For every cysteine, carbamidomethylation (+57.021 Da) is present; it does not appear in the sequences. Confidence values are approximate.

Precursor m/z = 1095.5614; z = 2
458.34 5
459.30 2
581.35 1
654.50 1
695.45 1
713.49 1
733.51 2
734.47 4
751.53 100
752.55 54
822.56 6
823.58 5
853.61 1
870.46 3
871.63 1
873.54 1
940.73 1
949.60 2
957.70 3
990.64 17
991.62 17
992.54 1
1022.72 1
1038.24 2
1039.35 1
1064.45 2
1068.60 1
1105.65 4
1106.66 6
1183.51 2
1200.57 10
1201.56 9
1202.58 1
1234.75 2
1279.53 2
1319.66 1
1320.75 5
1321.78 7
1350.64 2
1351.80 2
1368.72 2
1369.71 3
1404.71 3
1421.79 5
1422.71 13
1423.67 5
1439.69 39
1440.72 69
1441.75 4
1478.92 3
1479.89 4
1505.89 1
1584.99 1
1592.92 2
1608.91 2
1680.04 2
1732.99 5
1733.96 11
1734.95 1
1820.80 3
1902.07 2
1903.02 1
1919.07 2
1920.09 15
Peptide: VQNVAAESASQDPAAPPVSVPR
Est. probability: 90%
Also possible: n/a
PTMs: none | Chemical formula: C93H152N28O33 | Error: +0.3 ppm | Organism: Gallus gallus
Fragment assignments: {"458.34": "y4", "459.30": "y4 M+1", "654.50": "y6", "734.47": "y7-NH3", "751.53": "y7", "752.55": "y7 M+1", "822.56": "y8", "870.46": "b9", "871.63": "b9 M+1", "957.70": "b10", "990.64": "y10", "1068.60": "b11-NH3", "1105.65": "y11", "1183.51": "b12-NH3", "1200.57": "b12", "1201.56": "b12 M+1", "1320.75": "y13", "1350.64": "b14-H2O", "1368.72": "b14", "1421.79": "b15-H2O", "1422.71": "b15-NH3", "1423.67": "b15-NH3 M+1", "1439.69": "b15", "1478.92": "y15", "1902.07": "b20-NH3", "1903.02": "b20-NH3 M+1", "1919.07": "b20"}

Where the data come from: The specimen is from Gallus gallus. Proteolysis: trypsin. Acquired on LTQ Orbitrap Velos. Fragment tolerance: 0.5 m/z.